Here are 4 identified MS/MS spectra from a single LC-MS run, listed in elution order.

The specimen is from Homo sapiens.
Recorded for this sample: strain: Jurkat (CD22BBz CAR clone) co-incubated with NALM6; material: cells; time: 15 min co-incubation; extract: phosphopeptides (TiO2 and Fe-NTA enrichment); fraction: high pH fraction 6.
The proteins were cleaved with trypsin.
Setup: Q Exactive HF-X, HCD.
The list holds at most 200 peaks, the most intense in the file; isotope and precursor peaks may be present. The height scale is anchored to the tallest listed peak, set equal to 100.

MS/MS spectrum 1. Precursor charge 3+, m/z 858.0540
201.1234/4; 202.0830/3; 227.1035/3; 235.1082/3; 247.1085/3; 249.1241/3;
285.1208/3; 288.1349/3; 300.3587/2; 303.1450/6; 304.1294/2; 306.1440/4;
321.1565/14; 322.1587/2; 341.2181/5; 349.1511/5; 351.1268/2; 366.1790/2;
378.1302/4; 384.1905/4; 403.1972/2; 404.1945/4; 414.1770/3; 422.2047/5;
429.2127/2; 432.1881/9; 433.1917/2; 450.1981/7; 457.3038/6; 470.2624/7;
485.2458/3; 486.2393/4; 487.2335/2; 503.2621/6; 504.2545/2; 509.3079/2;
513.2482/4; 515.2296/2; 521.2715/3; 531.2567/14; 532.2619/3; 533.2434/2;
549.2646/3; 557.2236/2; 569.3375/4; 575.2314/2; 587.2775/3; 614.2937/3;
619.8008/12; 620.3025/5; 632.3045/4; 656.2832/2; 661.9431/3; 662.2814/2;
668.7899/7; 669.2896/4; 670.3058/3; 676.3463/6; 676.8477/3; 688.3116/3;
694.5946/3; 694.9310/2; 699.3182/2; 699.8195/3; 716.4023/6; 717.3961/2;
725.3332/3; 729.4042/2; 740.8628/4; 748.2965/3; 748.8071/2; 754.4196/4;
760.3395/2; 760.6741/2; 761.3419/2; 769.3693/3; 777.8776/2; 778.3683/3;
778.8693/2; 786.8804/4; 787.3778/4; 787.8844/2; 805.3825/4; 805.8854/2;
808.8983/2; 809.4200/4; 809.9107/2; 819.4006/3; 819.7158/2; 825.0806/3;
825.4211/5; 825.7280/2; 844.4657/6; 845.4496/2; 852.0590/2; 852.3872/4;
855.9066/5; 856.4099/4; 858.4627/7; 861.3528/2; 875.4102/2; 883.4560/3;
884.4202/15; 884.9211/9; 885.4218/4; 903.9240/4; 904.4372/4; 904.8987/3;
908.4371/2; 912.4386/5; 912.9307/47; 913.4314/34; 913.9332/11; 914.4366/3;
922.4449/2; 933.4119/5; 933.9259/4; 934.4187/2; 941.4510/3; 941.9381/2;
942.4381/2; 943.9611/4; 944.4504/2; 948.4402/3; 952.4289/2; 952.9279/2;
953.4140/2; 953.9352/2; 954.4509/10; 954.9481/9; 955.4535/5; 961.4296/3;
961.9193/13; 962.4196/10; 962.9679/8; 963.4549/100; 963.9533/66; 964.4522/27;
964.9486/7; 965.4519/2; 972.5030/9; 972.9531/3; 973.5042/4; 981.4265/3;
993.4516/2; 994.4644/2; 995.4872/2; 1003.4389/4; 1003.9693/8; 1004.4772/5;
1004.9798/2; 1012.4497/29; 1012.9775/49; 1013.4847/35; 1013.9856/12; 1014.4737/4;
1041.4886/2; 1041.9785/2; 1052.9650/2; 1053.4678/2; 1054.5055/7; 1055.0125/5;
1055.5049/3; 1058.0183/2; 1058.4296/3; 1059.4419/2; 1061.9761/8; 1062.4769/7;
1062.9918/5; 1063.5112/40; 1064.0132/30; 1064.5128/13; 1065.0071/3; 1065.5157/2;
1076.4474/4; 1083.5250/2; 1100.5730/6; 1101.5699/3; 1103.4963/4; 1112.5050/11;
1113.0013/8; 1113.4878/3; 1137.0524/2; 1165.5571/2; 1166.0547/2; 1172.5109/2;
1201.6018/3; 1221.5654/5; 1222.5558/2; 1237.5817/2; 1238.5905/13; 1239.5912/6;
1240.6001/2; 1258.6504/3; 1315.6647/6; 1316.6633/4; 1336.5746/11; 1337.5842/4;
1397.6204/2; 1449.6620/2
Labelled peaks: 457.30 [y4]; 852.39 [y9]; 981.43 [y10]; 1336.57 [y13]; 668.79 [y13 2+]; 1449.66 [y14]; 725.33 [y14 2+]; 904.90 [y17 2+]; 933.41 [y18 2+]; 961.92 [y19 2+]; 1012.45 [y20 2+]; 1061.98 [y21 2+]; 1112.51 [y22 2+]; 202.08 [b3]; 349.15 [b4]; 450.20 [b5]; 549.26 [b6]; 994.46 [b11]; 754.42 [y9-H3PO4]; 883.46 [y10-H3PO4]; 1238.59 [y13-H3PO4]; 619.80 [y13-H3PO4 2+]; 676.35 [y14-H3PO4 2+]; 740.86 [y15-H3PO4 2+]; 805.38 [y16-H3PO4 2+]; 855.91 [y17-H3PO4 2+]; 884.42 [y18-H3PO4 2+]; 912.93 [y19-H3PO4 2+]; 952.93 [y19-H2O 2+]; 953.41 [y19-NH3 2+]; 963.45 [y20-H3PO4 2+]; 1003.44 [y20-H2O 2+]; 1012.98 [y21-H3PO4 2+]; 1052.97 [y21-H2O 2+]; 1063.51 [y22-H3PO4 2+]; 1103.50 [y22-H2O 2+]; 1137.05 [y23-H3PO4 2+]; 1165.56 [y24-H3PO4 2+]; 432.19 [b5-H2O]; 531.26 [b6-H2O]; 632.30 [b7-H2O]; 321.16 [a4]; 422.20 [a5]; 521.27 [a6]; 852.06 [precursor-H2O 3+]; 201.12 [int. TV]; 227.10 [int. PE]; 249.12 [int. FT]; 288.13 [int. GFT-H2O]; 306.14 [int. GFT]; 322.16 [a4 iso1]; 433.19 [b5-H2O iso1]; 532.26 [b6-H2O iso1]; 620.30 [y13-H3PO4 2+ iso1]; 669.29 [y13 2+ iso1]; 676.85 [y14-H3PO4 2+ iso1]; 805.89 [y16-H3PO4 2+ iso1]; 856.41 [y17-H3PO4 2+ iso1]; 884.92 [y18-H3PO4 2+ iso1]; 885.42 [y18-H3PO4 2+ iso2]; 913.43 [y19-H3PO4 2+ iso1]; 913.93 [y19-H3PO4 2+ iso2]; 914.44 [y19-H3PO4 2+ iso3]; 962.42 [y19 2+ iso1]; 963.95 [y20-H3PO4 2+ iso1]; 964.45 [y20-H3PO4 2+ iso2]; 964.95 [y20-H3PO4 2+ iso3]; 1013.48 [y21-H3PO4 2+ iso1]; 1013.99 [y21-H3PO4 2+ iso2]; 1053.47 [y21-H2O 2+ iso1]; 1062.48 [y21 2+ iso1]; 1064.01 [y22-H3PO4 2+ iso1]; 1064.51 [y22-H3PO4 2+ iso2]; 1065.01 [y22-H3PO4 2+ iso3]; 1113.00 [y22 2+ iso1]; 1166.05 [y24-H3PO4 2+ iso1]; 1239.59 [y13-H3PO4 iso1]; 1240.60 [y13-H3PO4 iso2]; 1337.58 [y13 iso1]
Possible peptides:
#1 GSGFTVTGGTEELPEEEGGGGS(ph)GGR(+6)R(+6) [confident, 99%]
Calculated mass: 2571.1277 Da | Mass error: +4.8 ppm | Protein's organism: Homo sapiens

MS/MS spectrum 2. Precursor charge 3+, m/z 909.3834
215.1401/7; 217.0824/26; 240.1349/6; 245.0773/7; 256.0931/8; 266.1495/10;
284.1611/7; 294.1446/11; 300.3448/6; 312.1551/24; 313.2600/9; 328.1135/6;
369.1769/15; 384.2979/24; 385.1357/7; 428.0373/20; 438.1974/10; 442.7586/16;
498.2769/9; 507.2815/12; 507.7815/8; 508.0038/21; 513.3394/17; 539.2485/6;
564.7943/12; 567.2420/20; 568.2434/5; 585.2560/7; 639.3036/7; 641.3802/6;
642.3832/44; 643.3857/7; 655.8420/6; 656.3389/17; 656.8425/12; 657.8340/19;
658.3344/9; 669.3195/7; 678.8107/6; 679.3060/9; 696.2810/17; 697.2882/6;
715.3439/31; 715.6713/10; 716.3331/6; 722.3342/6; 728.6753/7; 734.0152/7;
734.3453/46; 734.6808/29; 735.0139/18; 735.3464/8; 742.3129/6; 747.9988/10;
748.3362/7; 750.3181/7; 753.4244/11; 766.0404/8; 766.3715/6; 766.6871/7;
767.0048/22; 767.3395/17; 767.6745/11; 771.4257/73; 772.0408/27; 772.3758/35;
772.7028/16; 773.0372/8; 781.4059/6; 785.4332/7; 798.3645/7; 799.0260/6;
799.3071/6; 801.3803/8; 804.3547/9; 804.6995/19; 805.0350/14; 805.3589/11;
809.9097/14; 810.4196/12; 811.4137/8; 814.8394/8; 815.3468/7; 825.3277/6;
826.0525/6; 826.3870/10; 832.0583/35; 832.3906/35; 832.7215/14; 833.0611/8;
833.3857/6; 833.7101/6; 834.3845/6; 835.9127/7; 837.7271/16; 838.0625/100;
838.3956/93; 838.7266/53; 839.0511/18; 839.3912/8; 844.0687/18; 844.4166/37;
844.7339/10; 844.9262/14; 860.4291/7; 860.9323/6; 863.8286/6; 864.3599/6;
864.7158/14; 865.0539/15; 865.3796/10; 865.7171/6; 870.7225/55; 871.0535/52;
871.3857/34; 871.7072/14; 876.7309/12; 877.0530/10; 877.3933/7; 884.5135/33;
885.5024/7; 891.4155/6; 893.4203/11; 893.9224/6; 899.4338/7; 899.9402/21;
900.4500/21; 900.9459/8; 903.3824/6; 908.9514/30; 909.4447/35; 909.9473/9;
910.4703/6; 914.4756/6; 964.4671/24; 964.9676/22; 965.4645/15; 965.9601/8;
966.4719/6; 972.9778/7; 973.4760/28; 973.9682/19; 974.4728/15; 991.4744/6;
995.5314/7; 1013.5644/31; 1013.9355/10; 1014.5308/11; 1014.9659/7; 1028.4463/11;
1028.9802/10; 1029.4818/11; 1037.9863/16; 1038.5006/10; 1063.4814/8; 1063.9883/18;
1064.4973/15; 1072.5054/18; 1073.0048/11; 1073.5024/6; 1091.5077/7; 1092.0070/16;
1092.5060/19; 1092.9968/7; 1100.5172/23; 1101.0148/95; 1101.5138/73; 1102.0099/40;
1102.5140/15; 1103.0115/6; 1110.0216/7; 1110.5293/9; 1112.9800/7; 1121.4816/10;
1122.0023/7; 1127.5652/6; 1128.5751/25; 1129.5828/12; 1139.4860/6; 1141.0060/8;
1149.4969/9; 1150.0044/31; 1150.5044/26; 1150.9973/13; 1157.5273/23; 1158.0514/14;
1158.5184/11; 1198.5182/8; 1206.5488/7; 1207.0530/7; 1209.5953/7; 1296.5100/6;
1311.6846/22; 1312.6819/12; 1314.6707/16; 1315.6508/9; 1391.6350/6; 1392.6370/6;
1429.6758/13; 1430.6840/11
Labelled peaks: 313.26 [y2]; 384.30 [y3]; 513.34 [y4]; 642.38 [y5]; 771.43 [y6]; 884.51 [y7]; 442.76 [y7 2+]; 1013.56 [y8]; 507.28 [y8 2+]; 1128.58 [y9]; 564.79 [y9 2+]; 1314.67 [y10]; 657.83 [y10 2+]; 1429.68 [y11]; 715.34 [y11 2+]; 781.41 [y12 2+]; 809.91 [y13 2+]; 893.42 [y14 2+]; 217.08 [b2]; 753.42 [y6-H2O]; 995.53 [y8-H2O]; 498.28 [y8-H2O 2+]; 973.48 [y16-H3PO4 2+]; 1013.94 [y16-NH3 2+]; 1037.99 [y17-H3PO4 2+]; 1121.48 [y18-H3PO4 2+]; 1150.00 [y19-H3PO4 2+]; 1206.55 [y20-H3PO4 2+]; 312.16 [b3-H2O]; 369.18 [b4-H2O]; 585.26 [b6-H3PO4]; 876.73 [precursor-H3PO4 3+]; 903.38 [precursor-H2O 3+]; 507.78 [y8 2+ iso1]; 643.39 [y5 iso1]; 658.33 [y10 2+ iso1]; 893.92 [y14 2+ iso1]; 1129.58 [y9 iso1]; 1150.50 [y19-H3PO4 2+ iso1]; 1151.00 [y19-H3PO4 2+ iso2]; 1207.05 [y20-H3PO4 2+ iso1]; 1430.68 [y11 iso1]
Possible peptides:
#1 ESLGS(ph)EEES(ph)GK(+4)DWDELEEEAR(+6)K(+4) [confident, 98%]
Calculated mass: 2725.1228 Da | Mass error: +2.0 ppm | Protein's organism: Homo sapiens

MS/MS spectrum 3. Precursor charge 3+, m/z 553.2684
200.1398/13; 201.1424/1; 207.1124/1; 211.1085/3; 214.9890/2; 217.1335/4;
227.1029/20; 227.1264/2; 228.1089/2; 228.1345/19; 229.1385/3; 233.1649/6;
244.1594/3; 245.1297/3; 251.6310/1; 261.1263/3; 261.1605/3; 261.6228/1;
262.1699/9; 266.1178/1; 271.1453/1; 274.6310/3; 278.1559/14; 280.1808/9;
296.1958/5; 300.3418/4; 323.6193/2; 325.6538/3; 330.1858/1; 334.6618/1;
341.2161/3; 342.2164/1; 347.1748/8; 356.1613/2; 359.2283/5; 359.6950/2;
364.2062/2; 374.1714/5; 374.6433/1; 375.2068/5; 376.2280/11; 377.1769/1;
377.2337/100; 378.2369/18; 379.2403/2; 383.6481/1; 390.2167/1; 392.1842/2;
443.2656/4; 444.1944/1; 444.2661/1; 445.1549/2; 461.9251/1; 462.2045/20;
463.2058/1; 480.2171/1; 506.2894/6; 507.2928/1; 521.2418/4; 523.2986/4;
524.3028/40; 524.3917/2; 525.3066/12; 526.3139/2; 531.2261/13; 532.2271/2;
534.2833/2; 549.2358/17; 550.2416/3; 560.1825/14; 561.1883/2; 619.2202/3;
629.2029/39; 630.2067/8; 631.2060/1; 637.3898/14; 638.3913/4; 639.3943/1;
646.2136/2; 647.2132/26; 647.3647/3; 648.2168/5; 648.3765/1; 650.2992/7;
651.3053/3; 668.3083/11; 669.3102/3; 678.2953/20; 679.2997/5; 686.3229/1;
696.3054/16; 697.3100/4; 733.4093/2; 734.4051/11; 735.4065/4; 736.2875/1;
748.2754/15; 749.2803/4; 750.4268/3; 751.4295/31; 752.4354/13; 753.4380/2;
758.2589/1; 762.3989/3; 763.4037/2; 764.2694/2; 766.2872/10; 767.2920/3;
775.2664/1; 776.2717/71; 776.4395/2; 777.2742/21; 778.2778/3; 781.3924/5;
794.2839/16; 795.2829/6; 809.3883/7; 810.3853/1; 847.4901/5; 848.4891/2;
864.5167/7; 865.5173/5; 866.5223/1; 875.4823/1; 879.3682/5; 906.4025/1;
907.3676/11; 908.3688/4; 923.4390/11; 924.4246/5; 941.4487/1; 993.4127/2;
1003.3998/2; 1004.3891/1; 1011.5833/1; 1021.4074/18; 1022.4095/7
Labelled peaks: 280.18 [y2]; 377.23 [y3]; 524.30 [y4]; 637.39 [y5]; 751.43 [y6]; 864.52 [y7]; 1011.58 [y8]; 278.16 [b2]; 445.15 [b3]; 560.18 [b4]; 647.21 [b5]; 794.28 [b6]; 907.37 [b7]; 1021.41 [b8]; 262.17 [y2-H2O]; 506.29 [y4-H2O]; 734.41 [y6-NH3]; 847.49 [y7-NH3]; 261.13 [b2-NH3]; 347.17 [b3-H3PO4]; 462.20 [b4-H3PO4]; 549.24 [b5-H3PO4]; 629.20 [b5-H2O]; 696.31 [b6-H3PO4]; 776.27 [b6-H2O]; 809.39 [b7-H3PO4]; 923.44 [b8-H3PO4]; 1003.40 [b8-H2O]; 1004.39 [b8-NH3]; 619.22 [a5]; 766.29 [a6]; 879.37 [a7]; 993.41 [a8]; 200.14 [int. LN-CO]; 217.13 [int. FP-CO]; 227.10 [int. PE]; 228.13 [int. LN]; 233.16 [int. FL-CO]; 245.13 [int. FP]; 261.16 [int. FL]; 341.22 [int. LNI]; 356.16 [int. FPE-H2O]; 374.17 [int. FPE]; 201.14 [int. LN-CO iso1]; 228.11 [int. PE iso1]; 229.14 [int. LN iso1]; 342.22 [int. LNI iso1]; 378.24 [y3 iso1]; 379.24 [y3 iso2]; 463.21 [b4-H3PO4 iso1]; 507.29 [y4-H2O iso1]; 525.31 [y4 iso1]; 526.31 [y4 iso2]; 550.24 [b5-H3PO4 iso1]; 561.19 [b4 iso1]; 630.21 [b5-H2O iso1]; 631.21 [b5-H2O iso2]; 638.39 [y5 iso1]; 639.39 [y5 iso2]; 648.22 [b5 iso1]; 697.31 [b6-H3PO4 iso1]; 735.41 [y6-NH3 iso1]; 752.44 [y6 iso1]; 753.44 [y6 iso2]; 767.29 [a6 iso1]; 777.27 [b6-H2O iso1]; 778.28 [b6-H2O iso2]; 795.28 [b6 iso1]; 810.39 [b7-H3PO4 iso1]; 848.49 [y7-NH3 iso1]; 865.52 [y7 iso1]; 866.52 [y7 iso2]; 908.37 [b7 iso1]; 1022.41 [b8 iso1]
Possible peptides:
#1 R(+6)DS(ph)DSFLNIFPEK(+4) [confident, 99%]
Calculated mass: 1656.7794 Da | Mass error: +2.4 ppm | Protein's organism: Homo sapiens

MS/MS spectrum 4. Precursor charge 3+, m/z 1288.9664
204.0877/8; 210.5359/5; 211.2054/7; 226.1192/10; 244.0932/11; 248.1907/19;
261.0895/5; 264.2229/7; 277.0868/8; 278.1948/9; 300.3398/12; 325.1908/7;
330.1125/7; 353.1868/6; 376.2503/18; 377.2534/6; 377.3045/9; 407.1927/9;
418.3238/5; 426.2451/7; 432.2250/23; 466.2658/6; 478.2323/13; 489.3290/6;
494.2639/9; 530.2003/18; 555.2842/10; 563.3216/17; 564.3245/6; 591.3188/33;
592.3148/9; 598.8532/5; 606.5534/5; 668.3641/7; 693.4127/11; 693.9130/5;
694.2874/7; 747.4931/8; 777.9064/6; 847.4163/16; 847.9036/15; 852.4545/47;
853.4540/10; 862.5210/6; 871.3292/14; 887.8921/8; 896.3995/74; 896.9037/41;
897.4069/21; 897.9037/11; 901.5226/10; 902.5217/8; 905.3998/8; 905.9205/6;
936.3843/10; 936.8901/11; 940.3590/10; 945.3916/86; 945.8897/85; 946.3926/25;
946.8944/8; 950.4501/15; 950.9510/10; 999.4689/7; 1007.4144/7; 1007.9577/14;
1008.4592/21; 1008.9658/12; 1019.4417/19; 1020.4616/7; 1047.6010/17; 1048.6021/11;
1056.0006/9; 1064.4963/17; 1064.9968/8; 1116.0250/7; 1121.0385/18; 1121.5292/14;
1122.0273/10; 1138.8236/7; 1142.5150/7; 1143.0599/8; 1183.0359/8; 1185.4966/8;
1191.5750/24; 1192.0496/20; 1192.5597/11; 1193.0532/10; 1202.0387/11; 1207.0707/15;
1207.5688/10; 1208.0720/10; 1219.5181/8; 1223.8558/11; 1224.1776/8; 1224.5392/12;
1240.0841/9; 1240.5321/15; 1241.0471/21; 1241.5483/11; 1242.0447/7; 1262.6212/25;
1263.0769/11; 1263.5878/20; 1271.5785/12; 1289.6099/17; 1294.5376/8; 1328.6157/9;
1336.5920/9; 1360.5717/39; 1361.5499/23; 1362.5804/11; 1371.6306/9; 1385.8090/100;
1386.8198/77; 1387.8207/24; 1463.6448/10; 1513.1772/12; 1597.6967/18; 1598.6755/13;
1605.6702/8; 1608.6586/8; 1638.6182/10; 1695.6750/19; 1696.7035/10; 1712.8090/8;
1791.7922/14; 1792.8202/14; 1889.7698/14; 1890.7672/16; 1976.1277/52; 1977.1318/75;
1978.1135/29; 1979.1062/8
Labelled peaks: 325.19 [y3]; 426.25 [y4]; 555.28 [y5]; 668.36 [y6]; 852.45 [y8]; 1019.44 [y9]; 1360.57 [y12]; 1638.62 [y14]; 1695.68 [y15]; 1889.77 [y17]; 945.39 [y17 2+]; 1240.53 [y23 2+]; 1047.60 [b11]; 1385.81 [b15]; 693.41 [b15 2+]; 1976.13 [b21]; 1262.62 [y12-H3PO4]; 1597.70 [y15-H3PO4]; 1791.79 [y17-H3PO4]; 896.40 [y17-H3PO4 2+]; 936.38 [y17-H2O 2+]; 1191.58 [y23-H3PO4 2+]; 226.12 [int. GAP]; 407.19 [int. PPPD]; 466.27 [int. PPSAL]; 478.23 [int. PPPDA]; 494.26 [int. PPDAL]; 530.20 [int. PPGPT(ph)]; 563.32 [int. PPPSAL]; 564.32 [int. PPPSAL iso1]; 693.91 [b15 2+ iso1]; 853.45 [y8 iso1]; 896.90 [y17-H3PO4 2+ iso1]; 897.41 [y17-H3PO4 2+ iso2]; 897.90 [y17-H3PO4 2+ iso3]; 936.89 [y17-H2O 2+ iso1]; 945.89 [y17 2+ iso1]; 946.39 [y17 2+ iso2]; 946.89 [y17 2+ iso3]; 1048.60 [b11 iso1]; 1386.82 [b15 iso1]; 1387.82 [b15 iso2]; 1890.77 [y17 iso1]; 1977.13 [b21 iso1]
Possible peptides:
#1 K(+4)PPGTPPPSALPLGAPPPDALPPGPT(ph)PEDS(ph)PSLETGSR(+6) [fairly confident, 85%]
Calculated mass: 3863.8669 Da | Mass error: +2.7 ppm | Protein's organism: Homo sapiens